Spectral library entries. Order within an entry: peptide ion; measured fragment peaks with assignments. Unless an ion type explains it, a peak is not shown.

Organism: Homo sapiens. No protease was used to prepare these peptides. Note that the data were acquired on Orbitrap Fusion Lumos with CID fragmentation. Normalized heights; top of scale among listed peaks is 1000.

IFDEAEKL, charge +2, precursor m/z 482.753
[233.164, 315] a2
[260.196, 38] y2
[261.159, 150] b2
[376.186, 64] b3
[460.279, 46] y4
[589.318, 70] y5
[704.346, 1000] y6
[833.403, 149] b7
[851.417, 158] y7
Assignment confidence: 99%